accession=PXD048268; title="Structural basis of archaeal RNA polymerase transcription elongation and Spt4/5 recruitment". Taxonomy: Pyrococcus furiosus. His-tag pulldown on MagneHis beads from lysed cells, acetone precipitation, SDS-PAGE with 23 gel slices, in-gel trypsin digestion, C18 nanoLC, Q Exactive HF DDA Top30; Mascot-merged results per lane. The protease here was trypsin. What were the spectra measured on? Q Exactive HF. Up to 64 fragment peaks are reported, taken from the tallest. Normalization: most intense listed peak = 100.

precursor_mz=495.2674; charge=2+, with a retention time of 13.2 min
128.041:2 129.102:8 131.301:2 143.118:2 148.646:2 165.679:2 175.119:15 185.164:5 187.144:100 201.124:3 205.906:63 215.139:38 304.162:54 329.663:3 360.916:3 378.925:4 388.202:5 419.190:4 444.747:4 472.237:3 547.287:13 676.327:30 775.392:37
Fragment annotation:
175.12,y1+ +R
304.16,y2+ +E
419.19,y3+ +D
547.29,y4+ +K
676.33,y5+ +E
775.39,y6+ +V
388.20,y6++
444.75,y7++ +L
215.14,b2+ +TL
329.66,y5-H2O++
187.14,a2+
Rank 1: TLVEKDER
Conf.: 99%
Modified residues: none | Calculated monoisotopic mass: 988.5189 Da | Explained intensity: 75% | Bonds covered: 7 of 7 | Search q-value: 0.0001 | From protein: DNA-directed RNA polymerase subunit beta (PF1564, Q8U0M3) | Neutral mass: 988.520 Da | Stretches of unproven order: none